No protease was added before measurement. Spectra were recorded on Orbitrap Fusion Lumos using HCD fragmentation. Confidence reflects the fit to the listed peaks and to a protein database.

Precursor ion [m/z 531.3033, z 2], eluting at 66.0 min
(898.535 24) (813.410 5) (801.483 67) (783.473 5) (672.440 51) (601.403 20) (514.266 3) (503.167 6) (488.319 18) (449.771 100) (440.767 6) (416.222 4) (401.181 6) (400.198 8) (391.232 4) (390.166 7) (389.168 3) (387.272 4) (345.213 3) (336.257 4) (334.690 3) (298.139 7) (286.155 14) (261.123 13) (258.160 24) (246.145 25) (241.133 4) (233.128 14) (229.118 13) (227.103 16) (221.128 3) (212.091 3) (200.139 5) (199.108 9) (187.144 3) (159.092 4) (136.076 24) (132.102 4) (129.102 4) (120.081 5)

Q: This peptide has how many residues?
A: Peptide length = 9 residues.

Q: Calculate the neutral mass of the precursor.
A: 1060.592 Da; that is (m/z − 1.00728) times 2.

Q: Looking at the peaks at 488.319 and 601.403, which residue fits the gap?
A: gap=113.084; residue=leucine or isoleucine (L/I); residue mass=113.084

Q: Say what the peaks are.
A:
- y3, 387.272
- y4, 488.319
- y5, 601.403
- y6, 672.440
- y7, 801.483
- y8, 898.535
- y8(2+), 449.771
- b2, 261.123
- b3, 390.166
- b7(2+), 416.222
- y7-H2O, 783.473
- y8-H2O(2+), 440.767
- a2, 233.128
- PE-CO internal, 199.108
- PE internal, 227.103
- PEA internal, 298.139
- immonium Y, 136.076

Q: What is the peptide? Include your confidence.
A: YPEAITRLV 0.99

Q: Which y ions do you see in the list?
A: y3, y4, y5, y6, y7 and y8.